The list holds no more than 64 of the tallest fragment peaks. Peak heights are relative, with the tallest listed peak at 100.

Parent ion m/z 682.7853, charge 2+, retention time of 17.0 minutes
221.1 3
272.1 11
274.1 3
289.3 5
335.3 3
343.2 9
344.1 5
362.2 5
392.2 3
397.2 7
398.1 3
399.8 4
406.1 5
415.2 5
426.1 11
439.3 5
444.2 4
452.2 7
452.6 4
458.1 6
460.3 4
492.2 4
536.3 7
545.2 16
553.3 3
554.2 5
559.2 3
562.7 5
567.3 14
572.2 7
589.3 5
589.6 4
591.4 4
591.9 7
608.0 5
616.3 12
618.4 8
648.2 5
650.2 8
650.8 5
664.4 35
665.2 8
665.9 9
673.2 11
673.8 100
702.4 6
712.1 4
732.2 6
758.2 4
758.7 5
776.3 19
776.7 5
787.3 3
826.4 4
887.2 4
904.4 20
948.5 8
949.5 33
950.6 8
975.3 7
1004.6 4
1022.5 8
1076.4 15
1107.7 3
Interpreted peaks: 673.8 parent-H2O++, 904.4 y8, 776.3 y7, 545.2 y5, 1076.4 y10, 616.3 y6, 272.1 b2-NH3 or y2, 343.2 y3, 572.2 b5-NH3, 975.3 y9, 732.2 b6-NH3, 589.3 b5, 362.2 a3, 444.2 b4-NH3
Interpretation: QC(+57.02)TAQC(+57.02)ASDAPR (secure, 99%)
Modifications: carbamidomethylation on C2 and carbamidomethylation on C6 | Share of listed intensity explained: 42%

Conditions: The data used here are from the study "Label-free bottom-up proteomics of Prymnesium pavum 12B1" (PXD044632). Organism: Prymnesium parvum. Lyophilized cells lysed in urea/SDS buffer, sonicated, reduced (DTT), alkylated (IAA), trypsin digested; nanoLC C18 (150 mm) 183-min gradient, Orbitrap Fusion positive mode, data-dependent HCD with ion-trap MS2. Experimental condition: strain: 12B1; material: lyophilized cell pellet; extract: tryptic peptides (urea/SDS lysate). The protease used was trypsin. MS instrument: Orbitrap Fusion | fragmentation: CID. The fragment scans are low resolution (about ±0.5 m/z).